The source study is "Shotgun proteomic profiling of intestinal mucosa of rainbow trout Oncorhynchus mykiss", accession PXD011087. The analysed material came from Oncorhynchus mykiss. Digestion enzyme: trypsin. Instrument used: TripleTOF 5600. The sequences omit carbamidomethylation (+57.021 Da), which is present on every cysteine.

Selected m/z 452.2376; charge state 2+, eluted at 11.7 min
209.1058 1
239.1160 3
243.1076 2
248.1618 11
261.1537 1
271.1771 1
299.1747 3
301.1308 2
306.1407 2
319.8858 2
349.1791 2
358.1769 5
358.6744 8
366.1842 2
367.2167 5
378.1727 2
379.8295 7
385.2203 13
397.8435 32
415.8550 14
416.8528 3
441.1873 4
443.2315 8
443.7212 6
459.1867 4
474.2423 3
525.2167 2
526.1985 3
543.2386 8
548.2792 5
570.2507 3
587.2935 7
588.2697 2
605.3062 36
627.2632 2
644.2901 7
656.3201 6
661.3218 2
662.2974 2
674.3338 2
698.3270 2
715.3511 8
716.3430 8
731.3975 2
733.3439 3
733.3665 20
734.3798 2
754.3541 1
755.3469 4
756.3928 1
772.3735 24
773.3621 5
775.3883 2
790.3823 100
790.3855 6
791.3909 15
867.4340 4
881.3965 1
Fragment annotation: y2 at 248.1618, y3 at 385.2203, y4 at 548.2792, y5 at 605.3062, y6 at 733.3665, y7 at 790.3855, b3 at 299.1747, b6 at 656.3201, y5-H2O at 587.2935, y6-H2O at 715.3511, y6-NH3 at 716.3430, y6-H2O++ at 358.1769, y6-NH3++ at 358.6744, y7-H2O at 772.3735, y7-NH3 at 773.3621, a3 at 271.1771, precursor-H2O++ at 443.2315, precursor-NH3++ at 443.7212, int. HT at 239.1160, int. GQG at 243.1076, int. YH at 301.1308
Assignment: IGQGYHTK
Match confidence: 0.99
Modifications: none; Chemical formula: C40H62N12O12; Calculated monoisotopic mass: 902.4610 Da; Precursor error: -0.4 ppm; Intensity explained: 42%; Cleavages seen: 6 of 7; Residues whose order the peaks leave open: T7-K8